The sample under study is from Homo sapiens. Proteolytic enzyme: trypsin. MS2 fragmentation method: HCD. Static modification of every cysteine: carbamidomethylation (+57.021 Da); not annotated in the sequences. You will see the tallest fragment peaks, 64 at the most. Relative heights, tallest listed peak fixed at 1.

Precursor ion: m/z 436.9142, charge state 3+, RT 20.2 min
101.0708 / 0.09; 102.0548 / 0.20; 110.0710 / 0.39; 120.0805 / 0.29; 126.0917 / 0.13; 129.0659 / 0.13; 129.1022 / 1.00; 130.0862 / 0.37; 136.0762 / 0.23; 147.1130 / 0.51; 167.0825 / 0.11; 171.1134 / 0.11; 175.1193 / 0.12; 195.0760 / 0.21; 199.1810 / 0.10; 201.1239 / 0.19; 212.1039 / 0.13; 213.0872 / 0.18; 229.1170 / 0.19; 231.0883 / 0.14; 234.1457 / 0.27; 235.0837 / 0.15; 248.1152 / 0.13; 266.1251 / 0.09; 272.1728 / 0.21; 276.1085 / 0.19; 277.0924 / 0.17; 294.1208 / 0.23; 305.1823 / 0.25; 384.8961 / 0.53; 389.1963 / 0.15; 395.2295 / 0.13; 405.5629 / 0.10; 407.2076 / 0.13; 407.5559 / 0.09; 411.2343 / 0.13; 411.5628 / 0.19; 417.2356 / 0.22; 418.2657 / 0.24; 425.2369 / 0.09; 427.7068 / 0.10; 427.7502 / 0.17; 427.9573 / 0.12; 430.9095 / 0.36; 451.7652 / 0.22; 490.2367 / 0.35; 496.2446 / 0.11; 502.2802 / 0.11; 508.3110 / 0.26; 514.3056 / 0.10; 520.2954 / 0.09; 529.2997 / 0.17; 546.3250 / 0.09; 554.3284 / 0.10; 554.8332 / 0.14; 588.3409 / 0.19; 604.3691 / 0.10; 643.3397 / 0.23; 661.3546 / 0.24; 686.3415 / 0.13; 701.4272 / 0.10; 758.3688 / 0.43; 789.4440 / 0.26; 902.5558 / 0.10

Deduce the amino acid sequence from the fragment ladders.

The precursor ion (m/z 436.9142, charge 3+) has a neutral mass of 1307.721 Da.

Reading from the C-terminal end, the y series starts at water plus a proton (19.018):
y1 147.1130: +128.0952 = K
y2 234.1457: +87.0327 = S
y3 305.1823: +71.0366 = A
y4 418.2657: +113.0834 = L/I
y5 546.3250: +128.0593 = Q
y6 661.3546: +115.0296 = D
y7 789.4440: +128.0894 = K
Beyond the last y ion, up to the whole peptide (MH+): 519.28 = a gap (residues unknown)

Beginning at a proton (1.007), read the b ions from the N-terminus:
b? 294.1208: +293.1135 = a gap (residues unknown)
b? 407.2076: +113.0868 = L/I
b? 520.2954: +113.0878 = L/I

The steps fix [293.1135]LLKDQLASK, where a mass stands for residues that they leave open. L stands for leucine or isoleucine, which have the same mass.

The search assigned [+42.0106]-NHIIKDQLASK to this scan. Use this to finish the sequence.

293.1135 Da is [+42.0106]-NH, whose residues add up to 293.112.
The whole peptide comes to 1307.720 Da, against 1307.721 measured.

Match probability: 99%
Annotation: {"101.0708": "Q immonium", "110.0710": "H immonium", "129.0659": "a1", "129.1022": "y1-H2O", "130.0862": "y1-NH3", "147.1130": "y1", "201.1239": "y4-NH3++", "234.1457": "y2", "266.1251": "a2", "276.1085": "b2-H2O", "277.0924": "b2-NH3", "294.1208": "b2", "305.1823": "y3", "384.8961": "y10+++", "389.1963": "b3-H2O", "395.2295": "y7++", "407.2076": "b3", "418.2657": "y4", "430.9095": "precursor-H2O+++", "451.7652": "y8++", "502.2802": "b4-H2O", "508.3110": "y9++", "520.2954": "b4", "529.2997": "y5-NH3", "546.3250": "y5", "643.3397": "y6-H2O", "661.3546": "y6", "789.4440": "y7"}